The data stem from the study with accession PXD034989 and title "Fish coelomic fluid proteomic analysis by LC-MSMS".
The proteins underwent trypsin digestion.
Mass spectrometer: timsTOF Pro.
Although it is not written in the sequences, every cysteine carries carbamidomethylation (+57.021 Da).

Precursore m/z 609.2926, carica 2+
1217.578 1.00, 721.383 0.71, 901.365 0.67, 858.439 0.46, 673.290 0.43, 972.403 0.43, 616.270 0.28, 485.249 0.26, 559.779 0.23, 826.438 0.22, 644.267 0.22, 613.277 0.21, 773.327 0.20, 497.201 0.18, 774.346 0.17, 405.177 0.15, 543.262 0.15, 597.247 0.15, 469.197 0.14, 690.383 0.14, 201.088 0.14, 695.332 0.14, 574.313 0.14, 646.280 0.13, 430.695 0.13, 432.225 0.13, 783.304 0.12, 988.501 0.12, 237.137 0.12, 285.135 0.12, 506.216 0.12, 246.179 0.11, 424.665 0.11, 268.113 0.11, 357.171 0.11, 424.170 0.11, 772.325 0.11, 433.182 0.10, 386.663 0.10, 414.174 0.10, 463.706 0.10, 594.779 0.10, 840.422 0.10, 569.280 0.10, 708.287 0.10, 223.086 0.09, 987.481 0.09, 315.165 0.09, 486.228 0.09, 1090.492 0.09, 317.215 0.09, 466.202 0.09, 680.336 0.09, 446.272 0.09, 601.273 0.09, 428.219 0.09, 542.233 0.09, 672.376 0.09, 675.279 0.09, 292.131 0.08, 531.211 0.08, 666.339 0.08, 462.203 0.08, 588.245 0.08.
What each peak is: {"y2": 246.18, "y3": 317.22, "b6^2": 386.66, "internal-FQE": 405.18, "internal-EHF": 414.17, "y8-H2O^2": 485.25, "b4": 497.20, "internal-EHFQ": 542.23, "y5": 574.31, "a5": 616.27, "b5": 644.27, "y6": 721.38, "b6": 772.33, "y7-H2O": 840.42, "y7": 858.44, "b7": 901.37, "b8": 972.40, "y8": 987.48, "precursor": 1217.58}
First choice: TEEHFQEAVK
Confidence: confident
PTMs: none; Theoretical neutral mass: 1216.5724 Da; Explained intensity: 48%; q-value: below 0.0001; Measured neutral mass: 1216.571 Da